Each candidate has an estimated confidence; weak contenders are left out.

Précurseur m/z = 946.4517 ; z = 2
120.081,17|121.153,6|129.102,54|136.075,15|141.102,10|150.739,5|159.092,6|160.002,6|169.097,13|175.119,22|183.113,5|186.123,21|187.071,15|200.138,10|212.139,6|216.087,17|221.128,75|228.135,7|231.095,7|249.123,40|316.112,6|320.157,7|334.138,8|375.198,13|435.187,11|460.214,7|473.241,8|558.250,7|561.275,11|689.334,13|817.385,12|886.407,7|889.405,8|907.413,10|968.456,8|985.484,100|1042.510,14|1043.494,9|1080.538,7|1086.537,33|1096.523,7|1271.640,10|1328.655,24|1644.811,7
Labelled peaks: y1 +R 175.119, y3 +AE 375.198, y4 +W 561.275, y5 +Q 689.334, y6 +Q 817.385, y8 +PA 985.484, y9 +T 1086.537, y11 +GK 1271.640, y12 +G 1328.655, b2 +TF 249.123, b3 +A 320.157, b4 +D 435.187, b9 907.413, y8-17 968.456, b9-18 889.405, a2 221.128, int. PA-28 141.102, int. PA 169.097, int. GK 186.123, int. AD 187.071, int. ADE 316.112, int. FAD 334.138, immonium F 120.081, immonium W 159.092
Proposed peptide: TFADEGGKTPAQQWAER
ID confidence: firm, 99%
Mods: none
Chemical formula: C82H122N24O28
Mass error: +1.5 ppm
Share of listed intensity explained: 70%
Bond coverage: 12 of 16

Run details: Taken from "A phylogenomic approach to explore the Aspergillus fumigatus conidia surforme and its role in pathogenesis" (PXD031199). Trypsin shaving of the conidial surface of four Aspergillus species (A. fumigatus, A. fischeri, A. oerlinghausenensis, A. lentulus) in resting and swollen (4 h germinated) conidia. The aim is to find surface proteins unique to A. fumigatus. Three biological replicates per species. Experimental condition: material: conidial surface peptides (trypsin shaving); medium: potato dextrose agar. Digestion enzyme: trypsin. For these measurements the instrument was Q Exactive HF.